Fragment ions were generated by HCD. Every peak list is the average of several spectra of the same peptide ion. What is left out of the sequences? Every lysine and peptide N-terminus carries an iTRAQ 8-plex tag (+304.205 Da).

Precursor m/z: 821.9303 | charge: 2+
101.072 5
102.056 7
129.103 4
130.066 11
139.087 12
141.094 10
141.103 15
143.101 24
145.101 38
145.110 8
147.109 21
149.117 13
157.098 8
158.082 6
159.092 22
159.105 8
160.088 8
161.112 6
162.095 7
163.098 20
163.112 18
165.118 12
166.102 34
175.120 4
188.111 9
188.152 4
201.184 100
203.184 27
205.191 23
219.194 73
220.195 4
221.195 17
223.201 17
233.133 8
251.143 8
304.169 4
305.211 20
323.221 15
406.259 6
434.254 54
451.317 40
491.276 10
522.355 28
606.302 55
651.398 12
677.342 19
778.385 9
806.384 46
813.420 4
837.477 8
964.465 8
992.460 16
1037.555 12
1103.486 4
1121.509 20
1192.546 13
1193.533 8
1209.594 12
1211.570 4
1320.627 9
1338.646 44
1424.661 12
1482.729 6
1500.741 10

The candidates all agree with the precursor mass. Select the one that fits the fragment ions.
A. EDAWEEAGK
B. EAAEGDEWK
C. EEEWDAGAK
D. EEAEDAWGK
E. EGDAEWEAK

Answer E: EGDAEWEAK.

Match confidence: almost certain
Interpreted peaks: 102.06 imm(E), 159.09 imm(W), 305.21 intact tag, 406.26 a1+, 434.25 b1+, 451.32 y1+, 491.28 b2+, 522.36 y2+, 606.30 b3+, 651.40 y3+, 677.34 b4+, 778.39 a5+, 806.38 b5+, 813.42 parent-NH3++, 837.48 y4+, 964.47 a6+, 992.46 b6+, 1037.56 y6+, 1103.49 b7-H2O+, 1121.51 b7+, 1192.55 b8+, 1193.53 b8+ isotope, 1209.59 y8+